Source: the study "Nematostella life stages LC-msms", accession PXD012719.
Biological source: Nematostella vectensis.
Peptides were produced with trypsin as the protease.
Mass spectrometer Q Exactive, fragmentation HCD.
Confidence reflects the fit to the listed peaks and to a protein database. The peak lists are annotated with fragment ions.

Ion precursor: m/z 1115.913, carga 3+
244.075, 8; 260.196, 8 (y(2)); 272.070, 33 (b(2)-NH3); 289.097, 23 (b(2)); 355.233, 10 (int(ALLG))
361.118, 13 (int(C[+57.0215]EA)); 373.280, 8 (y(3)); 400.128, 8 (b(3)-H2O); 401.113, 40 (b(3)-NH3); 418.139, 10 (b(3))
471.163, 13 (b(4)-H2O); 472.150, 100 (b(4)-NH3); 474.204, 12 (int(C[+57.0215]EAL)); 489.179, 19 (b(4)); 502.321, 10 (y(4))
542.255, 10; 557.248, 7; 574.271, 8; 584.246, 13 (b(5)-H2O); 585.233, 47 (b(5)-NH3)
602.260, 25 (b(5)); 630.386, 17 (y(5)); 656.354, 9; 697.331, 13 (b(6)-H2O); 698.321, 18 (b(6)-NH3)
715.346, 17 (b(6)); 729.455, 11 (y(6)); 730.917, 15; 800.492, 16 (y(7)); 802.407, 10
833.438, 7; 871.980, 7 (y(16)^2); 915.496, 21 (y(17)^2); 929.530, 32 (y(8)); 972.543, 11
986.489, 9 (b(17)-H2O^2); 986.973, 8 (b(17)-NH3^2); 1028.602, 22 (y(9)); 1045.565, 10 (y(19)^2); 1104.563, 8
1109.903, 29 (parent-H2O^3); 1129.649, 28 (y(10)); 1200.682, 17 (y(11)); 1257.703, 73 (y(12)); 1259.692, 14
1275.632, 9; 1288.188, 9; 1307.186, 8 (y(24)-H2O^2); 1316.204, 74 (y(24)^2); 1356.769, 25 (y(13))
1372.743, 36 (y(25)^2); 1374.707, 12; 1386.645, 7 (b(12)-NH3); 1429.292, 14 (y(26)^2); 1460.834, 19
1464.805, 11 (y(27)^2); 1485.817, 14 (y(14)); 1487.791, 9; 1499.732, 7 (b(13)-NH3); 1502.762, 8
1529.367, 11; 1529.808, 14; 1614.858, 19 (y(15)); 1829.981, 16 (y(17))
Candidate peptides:
  QC[+57.0215]EALLGQQDLFLSKEEVGATVEAVQELIK, probability 0.99
Modified residues: carbamidomethylation on C2; Elemental formula: C146H241N37O50S; Backbone bonds with an ion: 22 of 29; Order not shown by the fragments: Q1-C2, G7-L11, F12-L13, I29-K30